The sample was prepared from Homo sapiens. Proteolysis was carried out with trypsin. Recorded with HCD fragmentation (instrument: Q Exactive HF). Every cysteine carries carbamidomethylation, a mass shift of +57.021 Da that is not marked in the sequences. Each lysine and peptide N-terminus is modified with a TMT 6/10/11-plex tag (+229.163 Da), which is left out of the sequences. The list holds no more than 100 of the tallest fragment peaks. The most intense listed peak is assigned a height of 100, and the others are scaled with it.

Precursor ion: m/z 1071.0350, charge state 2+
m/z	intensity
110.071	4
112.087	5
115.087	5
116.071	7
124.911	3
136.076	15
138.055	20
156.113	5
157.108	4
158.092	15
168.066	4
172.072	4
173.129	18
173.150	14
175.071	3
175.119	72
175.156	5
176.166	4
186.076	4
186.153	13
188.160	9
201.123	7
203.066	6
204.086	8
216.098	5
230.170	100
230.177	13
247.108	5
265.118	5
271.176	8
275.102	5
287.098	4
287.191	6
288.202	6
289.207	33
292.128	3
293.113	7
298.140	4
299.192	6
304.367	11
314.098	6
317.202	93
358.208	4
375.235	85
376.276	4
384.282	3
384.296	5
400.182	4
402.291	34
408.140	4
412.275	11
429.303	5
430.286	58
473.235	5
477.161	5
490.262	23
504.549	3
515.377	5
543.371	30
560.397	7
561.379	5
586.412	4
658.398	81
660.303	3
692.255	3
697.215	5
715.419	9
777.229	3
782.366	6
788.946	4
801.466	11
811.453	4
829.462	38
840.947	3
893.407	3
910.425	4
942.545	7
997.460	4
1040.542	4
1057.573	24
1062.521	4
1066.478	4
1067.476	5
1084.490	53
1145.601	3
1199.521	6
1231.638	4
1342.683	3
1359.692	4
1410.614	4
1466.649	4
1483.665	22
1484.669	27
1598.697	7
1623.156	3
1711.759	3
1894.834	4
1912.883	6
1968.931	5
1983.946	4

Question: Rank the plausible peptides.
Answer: SLLDGNIDSSQYEDSLR
Conf.: confident, 99%

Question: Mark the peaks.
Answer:
mz,ion
230.170,cleaved tag
317.202,b1
375.235,y3
658.398,b4
175.119,y1
430.286,b2
1084.490,y9
829.462,b6
402.291,a2
289.207,a1
543.371,b3
1484.669,y13 iso1
1057.573,b8
490.262,y4
1483.665,y13
173.129,int SL-CO
158.092,y1-NH3
136.076,Y immonium
412.275,b2-H2O
801.466,a6
715.419,b5
271.176,y2-NH3
942.545,b7
1598.697,y14
293.113,int YE
201.123,int SL
288.202,y2
782.366,y6
1199.521,y10
203.066,int DS
1067.476,y9-H2O iso1
473.235,y4-NH3
216.098,int SQ
265.118,int YE-CO
112.087,R-NH3 immonium
515.377,a3
275.102,int YE-H2O
997.460,y8
811.453,b6-H2O
910.425,y7
1066.478,y9-H2O
1359.692,b11
157.108,y1-H2O
1466.649,y13-NH3
1231.638,b10
287.098,int DGN
408.140,int YED
172.072,int GN
358.208,y3-NH3
400.182,int LDGN
1062.521,parent-NH3^2
1040.542,b8-NH3
292.128,int QY
175.071,int SS
893.407,y7-NH3

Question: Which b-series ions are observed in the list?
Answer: b1, b2, b3, b4, b5, b6, b7, b8, b10 and b11.